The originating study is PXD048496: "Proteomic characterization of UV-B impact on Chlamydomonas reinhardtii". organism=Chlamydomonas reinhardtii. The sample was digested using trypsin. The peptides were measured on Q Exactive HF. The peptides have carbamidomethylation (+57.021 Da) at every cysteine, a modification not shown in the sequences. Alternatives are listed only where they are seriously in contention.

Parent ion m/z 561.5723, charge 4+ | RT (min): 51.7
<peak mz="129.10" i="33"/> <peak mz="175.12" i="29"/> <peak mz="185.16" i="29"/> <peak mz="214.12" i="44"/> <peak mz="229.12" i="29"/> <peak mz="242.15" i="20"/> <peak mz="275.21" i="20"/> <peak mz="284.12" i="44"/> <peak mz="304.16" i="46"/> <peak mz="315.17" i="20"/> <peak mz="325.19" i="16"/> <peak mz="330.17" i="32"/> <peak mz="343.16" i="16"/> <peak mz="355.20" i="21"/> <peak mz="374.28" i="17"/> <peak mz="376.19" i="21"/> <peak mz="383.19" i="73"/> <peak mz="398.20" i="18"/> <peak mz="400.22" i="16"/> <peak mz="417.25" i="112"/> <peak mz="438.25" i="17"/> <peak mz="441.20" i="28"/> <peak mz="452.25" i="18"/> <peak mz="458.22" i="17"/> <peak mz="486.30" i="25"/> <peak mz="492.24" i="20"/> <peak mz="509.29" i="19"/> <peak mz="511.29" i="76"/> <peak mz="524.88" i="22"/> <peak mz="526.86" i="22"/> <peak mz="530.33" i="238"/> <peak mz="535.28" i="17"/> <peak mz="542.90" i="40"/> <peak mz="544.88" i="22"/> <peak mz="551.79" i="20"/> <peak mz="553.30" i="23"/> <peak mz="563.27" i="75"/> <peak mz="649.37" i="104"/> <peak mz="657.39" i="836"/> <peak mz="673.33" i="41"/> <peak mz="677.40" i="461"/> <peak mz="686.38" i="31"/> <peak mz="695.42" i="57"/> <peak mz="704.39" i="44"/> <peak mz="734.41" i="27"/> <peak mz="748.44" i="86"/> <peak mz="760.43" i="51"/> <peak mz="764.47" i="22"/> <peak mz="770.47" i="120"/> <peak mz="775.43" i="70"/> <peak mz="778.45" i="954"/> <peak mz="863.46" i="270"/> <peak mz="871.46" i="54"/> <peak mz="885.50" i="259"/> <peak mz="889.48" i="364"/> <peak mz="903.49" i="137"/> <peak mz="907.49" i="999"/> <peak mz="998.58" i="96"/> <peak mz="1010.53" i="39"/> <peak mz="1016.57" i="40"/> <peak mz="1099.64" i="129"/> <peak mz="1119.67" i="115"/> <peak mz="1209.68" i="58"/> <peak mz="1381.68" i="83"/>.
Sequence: IVKDFTAQIQTLDIPGEVKK
Reliability: 99%
PTMs: none | Theoretical neutral mass: 2242.2573 Da | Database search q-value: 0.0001 | Stretches of unproven order: I1-T6, P15-E17
Fragment matches:
mz,ion
129.10,y1-H2O
185.16,a2
275.21,y2
284.12,PGE internal
330.17,TLD internal
374.28,y3
383.19,DIPG internal
452.25,b8(2+)
458.22,QTLD internal
511.29,PGEVK internal
657.39,y6
686.38,b6-H2O
704.39,b6
770.47,y7
775.43,b7
885.50,y8
903.49,b8
998.58,y9
1016.57,b9
1099.64,y10
1209.68,y11-H2O
Probable second peptide in the scan: GGVETFLLER [z=2] - y1 175.12, b3 214.12, y2 304.16, b4 343.16, y3 417.25, y4 530.33, y5 677.40, y6 778.45, y7 907.49